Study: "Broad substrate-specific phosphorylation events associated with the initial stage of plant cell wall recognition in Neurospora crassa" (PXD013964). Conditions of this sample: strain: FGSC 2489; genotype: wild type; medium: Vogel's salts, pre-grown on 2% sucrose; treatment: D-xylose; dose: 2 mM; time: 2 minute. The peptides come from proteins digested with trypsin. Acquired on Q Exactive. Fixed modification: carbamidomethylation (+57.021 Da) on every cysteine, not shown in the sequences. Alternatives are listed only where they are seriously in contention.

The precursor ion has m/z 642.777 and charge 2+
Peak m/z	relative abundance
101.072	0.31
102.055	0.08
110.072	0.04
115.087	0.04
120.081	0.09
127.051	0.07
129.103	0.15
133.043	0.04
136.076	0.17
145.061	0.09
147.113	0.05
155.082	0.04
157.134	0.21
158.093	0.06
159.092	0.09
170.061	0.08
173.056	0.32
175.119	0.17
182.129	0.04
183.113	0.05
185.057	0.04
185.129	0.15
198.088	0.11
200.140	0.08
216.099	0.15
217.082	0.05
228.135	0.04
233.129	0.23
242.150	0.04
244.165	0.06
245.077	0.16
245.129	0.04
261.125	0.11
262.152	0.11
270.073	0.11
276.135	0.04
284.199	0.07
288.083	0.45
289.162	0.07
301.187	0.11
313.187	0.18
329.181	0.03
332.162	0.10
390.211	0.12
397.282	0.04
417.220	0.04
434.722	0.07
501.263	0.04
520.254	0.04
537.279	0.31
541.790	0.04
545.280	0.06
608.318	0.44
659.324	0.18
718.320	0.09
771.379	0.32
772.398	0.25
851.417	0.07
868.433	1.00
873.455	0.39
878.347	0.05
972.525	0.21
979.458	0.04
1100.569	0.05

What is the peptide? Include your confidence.
DGDEPYAFQSR, very high, 99%

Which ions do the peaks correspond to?
  175.119 y1
  262.152 y2
  390.211 y3
  537.279 y4
  608.318 y5
  771.379 y6
  868.433 y7
  434.722 y7++
  173.056 b2
  288.083 b3
  158.093 y1-NH3
  520.254 y4-NH3
  979.458 y8-H2O
  270.073 b3-H2O
  145.061 a2
  198.088 int(QS-H2O)
  216.099 int(QS)
  217.082 int(DE-CO)
  233.129 int(PY-CO)
  245.077 int(DE)
  261.125 int(PY)
  276.135 int(FQ)
  332.162 int(PYA)
  101.072 Q immonium
  102.055 E immonium
  120.081 F immonium
  136.076 Y immonium

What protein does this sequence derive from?
Probable endonuclease LCL3 (NCU02134, Q7SE42), residues 44 to 54.